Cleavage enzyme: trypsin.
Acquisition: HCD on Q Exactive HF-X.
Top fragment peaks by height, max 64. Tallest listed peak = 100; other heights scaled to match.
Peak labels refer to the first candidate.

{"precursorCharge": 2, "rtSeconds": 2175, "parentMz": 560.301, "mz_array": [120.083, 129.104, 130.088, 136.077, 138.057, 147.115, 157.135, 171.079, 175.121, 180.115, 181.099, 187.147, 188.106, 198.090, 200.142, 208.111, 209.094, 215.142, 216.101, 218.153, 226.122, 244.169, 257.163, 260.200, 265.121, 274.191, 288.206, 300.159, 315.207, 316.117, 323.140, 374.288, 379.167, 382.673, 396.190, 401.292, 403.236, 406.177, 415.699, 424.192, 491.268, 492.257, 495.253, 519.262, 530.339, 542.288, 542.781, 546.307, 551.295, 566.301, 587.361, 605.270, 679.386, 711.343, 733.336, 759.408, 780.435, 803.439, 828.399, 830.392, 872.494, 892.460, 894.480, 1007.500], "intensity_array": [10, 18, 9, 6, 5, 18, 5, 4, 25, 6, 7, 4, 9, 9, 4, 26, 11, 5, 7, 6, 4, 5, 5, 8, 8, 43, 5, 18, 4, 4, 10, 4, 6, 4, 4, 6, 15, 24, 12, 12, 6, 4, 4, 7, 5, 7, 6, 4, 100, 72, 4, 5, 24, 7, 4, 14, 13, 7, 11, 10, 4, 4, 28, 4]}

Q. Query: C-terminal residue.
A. Arginine (R).

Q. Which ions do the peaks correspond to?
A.
m/z 175.121: y1
m/z 274.191: y2
m/z 403.236: y3
m/z 566.301: y4
m/z 679.386: y5
m/z 780.435: y6
m/z 894.480: y7
m/z 226.122: b2
m/z 257.163: y2-NH3
m/z 208.111: b2-H2O
m/z 209.094: b2-NH3
m/z 323.140: b3-NH3
m/z 424.192: b4-NH3
m/z 828.399: b7-H2O
m/z 551.295: p-H2O(2+)
m/z 187.147: int. TI-CO
m/z 188.106: int. NT-CO
m/z 198.090: int. NT-H2O
m/z 215.142: int. TI
m/z 216.101: int. NT
m/z 136.077: Y immonium

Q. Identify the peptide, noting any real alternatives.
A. QPNTIYEVR, confident

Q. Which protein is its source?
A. Uncharacterized protein (KIJ07_07185, A0ABS7V5D8, Leuconostoc gelidum), residues 18 to 26 (not unique: other genes encoding it, 2).

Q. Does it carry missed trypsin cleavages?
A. There are none.